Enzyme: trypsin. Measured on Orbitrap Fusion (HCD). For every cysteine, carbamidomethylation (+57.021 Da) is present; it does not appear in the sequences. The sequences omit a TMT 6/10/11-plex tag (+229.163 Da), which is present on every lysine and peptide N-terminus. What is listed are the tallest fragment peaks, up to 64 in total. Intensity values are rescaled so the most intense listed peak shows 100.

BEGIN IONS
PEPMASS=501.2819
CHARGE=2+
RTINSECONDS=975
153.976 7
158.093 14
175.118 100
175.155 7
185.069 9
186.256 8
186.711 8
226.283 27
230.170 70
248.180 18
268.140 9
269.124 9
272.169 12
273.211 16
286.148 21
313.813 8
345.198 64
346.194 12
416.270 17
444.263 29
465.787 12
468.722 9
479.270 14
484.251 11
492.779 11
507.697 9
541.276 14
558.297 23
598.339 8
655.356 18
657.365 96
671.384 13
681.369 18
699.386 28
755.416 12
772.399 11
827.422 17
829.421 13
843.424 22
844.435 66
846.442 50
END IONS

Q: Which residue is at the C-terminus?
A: Arginine, symbol R.

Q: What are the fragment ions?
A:
158.093 y1-NH3
175.118 y1
230.170 tag ion
286.148 y2-NH3
345.198 b1
416.270 a2
444.263 b2
484.251 y4-NH3
541.276 y5-NH3
558.297 y5
598.339 b4
657.365 y6
681.369 b5-H2O
699.386 b5

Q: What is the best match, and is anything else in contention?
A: DVGPTQR
P(correct): 95%

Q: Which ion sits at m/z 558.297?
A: m/z 558.297 is identified as y5, representing the last 5 residues (GPTQR), charge 1+.

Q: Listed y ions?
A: y1, y5 and y6.

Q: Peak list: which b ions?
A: b1, b2, b4 and b5.